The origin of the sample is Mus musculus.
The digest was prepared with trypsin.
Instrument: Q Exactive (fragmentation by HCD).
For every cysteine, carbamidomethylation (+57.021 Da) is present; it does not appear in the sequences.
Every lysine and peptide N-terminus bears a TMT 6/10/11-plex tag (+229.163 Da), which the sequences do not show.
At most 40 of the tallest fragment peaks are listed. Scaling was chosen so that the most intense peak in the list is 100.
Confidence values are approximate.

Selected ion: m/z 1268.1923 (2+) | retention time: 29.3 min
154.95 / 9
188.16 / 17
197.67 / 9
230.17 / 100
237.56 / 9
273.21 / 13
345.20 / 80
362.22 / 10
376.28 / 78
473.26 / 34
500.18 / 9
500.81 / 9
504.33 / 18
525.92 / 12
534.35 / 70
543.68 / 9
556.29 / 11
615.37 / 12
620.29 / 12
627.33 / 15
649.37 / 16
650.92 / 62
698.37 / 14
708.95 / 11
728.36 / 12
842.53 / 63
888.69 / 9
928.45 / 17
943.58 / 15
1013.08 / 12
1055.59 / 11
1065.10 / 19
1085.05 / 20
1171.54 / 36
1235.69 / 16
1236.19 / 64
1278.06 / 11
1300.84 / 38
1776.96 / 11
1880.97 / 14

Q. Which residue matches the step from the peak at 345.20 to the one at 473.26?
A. Delta = 128.06; match: glutamine (Q) (residue mass 128.06).

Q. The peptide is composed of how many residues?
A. Length: 16 residues.

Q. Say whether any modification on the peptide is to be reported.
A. Yes, the peptide bears oxidation on M3.

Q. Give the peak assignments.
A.
y1: 376.28
y2: 504.33
y5: 842.53
y6: 943.58
y7: 1300.84
b1: 345.20
b2: 473.26
b3: 620.29
y3-NH3: 615.37
b3-CH4SO: 556.29
b4-CH4SO: 627.33
b5-CH4SO: 698.37
b7-CH4SO: 928.45
b9-CH4SO: 1171.54
precursor-CH4SO++: 1236.19
whole tag: 230.17

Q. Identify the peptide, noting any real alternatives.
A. DQM(ox)AATEQDKTPLQQK (confident, 99%)

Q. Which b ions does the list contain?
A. b1, b2 and b3.

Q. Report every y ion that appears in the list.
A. y1, y2, y5, y6 and y7.

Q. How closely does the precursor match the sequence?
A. Theory gives m/z 1268.1882; the error is then +3.2 ppm.

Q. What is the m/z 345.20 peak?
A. At m/z 345.20: b1, corresponding to the first residue (D), charge 1+.